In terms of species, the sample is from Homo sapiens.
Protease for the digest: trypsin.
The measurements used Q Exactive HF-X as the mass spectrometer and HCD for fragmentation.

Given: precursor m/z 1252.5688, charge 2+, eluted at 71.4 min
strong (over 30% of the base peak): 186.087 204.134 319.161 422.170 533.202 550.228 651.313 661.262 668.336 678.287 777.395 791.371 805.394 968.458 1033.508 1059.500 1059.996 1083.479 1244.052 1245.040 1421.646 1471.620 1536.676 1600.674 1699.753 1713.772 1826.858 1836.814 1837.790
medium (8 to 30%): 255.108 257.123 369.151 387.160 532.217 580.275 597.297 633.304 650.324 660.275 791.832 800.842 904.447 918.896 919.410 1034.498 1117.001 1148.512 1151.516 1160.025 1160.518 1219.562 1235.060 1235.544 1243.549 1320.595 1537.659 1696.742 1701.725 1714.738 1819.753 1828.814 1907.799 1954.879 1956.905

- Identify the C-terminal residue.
  Lysine (K)

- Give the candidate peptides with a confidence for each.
  NASNPLAHYDTTADEILQQCDGK
P(correct): 0.99

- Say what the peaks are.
  * 204.134 = y2
* 319.161 = y3
* 422.170 = y4
* 550.228 = y5
* 678.287 = y6
* 791.371 = y7
* 904.447 = y8
* 1033.508 = y9
* 1148.512 = y10
* 1219.562 = y11
* 1320.595 = y12
* 1421.646 = y13
* 1536.676 = y14
* 1699.753 = y15
* 1836.814 = y16
* 918.896 = y16²⁺
* 1059.500 = y19²⁺
* 1160.025 = y21²⁺
* 186.087 = b2
* 387.160 = b4
* 597.297 = b6
* 668.336 = b7
* 805.394 = b8
* 968.458 = b9
* 1083.479 = b10
* 1471.620 = b14
* 1600.674 = b15
* 800.842 = b15²⁺
* 1713.772 = b16
* 1826.858 = b17
* 1954.879 = b18
* 532.217 = y5-H2O
* 533.202 = y5-NH3
* 660.275 = y6-H2O
* 661.262 = y6-NH3
* 1819.753 = y16-NH3
* 1151.516 = y21-NH3²⁺
* 255.108 = b3-H2O
* 369.151 = b4-H2O
* 580.275 = b6-NH3
* 650.324 = b7-H2O
* 651.313 = b7-NH3
* 791.832 = b15-H2O²⁺
* 1696.742 = b16-NH3
* 777.395 = a8
* 1243.549 = parent-H2O²⁺
* 1244.052 = parent-NH3²⁺
* 257.123 = int(QQ)
* 1059.996 = y19²⁺ iso1
* 1160.518 = y21²⁺ iso1

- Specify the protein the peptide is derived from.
  Cystathionine beta-synthase (CBS, P35520), residues 225 to 247.

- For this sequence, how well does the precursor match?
  Expected m/z 1252.5715; deviation -2.2 ppm.

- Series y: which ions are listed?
  y2, y3, y4, y5, y6, y7, y8, y9, y10, y11, y12, y13, y14, y15, y16, y19 and y21.